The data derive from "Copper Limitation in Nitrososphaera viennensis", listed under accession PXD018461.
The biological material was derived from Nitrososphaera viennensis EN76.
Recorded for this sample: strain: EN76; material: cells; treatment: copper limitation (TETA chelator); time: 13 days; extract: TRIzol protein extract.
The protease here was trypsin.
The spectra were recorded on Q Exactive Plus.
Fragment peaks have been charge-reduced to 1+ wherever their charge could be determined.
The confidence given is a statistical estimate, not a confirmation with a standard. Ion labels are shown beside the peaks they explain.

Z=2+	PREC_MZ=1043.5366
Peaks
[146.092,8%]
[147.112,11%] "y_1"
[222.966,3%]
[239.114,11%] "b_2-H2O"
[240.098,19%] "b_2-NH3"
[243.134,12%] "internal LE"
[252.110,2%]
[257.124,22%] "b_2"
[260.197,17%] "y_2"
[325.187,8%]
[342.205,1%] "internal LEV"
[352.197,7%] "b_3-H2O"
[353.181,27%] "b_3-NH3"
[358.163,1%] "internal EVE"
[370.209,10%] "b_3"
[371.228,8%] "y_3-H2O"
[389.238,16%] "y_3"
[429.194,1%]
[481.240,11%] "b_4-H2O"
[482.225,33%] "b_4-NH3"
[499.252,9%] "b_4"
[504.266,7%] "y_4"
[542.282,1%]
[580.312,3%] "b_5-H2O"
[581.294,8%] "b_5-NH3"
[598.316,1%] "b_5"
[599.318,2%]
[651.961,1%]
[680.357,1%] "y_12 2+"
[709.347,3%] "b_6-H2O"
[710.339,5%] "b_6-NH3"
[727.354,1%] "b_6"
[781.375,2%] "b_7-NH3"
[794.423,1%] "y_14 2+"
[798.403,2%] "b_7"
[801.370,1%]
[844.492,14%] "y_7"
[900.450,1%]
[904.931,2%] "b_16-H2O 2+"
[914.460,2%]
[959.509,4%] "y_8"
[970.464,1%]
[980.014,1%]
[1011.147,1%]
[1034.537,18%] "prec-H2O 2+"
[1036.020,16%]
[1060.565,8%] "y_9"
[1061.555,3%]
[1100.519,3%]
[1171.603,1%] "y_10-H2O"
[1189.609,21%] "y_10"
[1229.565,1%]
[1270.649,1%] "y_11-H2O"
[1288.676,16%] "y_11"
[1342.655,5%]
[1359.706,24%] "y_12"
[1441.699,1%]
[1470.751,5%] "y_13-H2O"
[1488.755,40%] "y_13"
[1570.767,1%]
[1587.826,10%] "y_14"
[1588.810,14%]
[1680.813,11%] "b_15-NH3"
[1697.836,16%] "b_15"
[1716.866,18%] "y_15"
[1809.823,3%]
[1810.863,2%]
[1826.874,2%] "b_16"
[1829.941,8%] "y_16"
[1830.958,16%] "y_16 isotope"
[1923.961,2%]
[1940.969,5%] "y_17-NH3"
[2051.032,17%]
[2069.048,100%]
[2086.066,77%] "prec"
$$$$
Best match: QQLEVEAVETDRALDELK (99%)
Molecular formula: C88H148N24O34
Calculated monoisotopic mass: 2085.0590 Da
Mass error: -0.2 ppm
Explained intensity: 74%
Backbone bonds with an ion: 14 of 17
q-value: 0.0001
Species: Nitrososphaera viennensis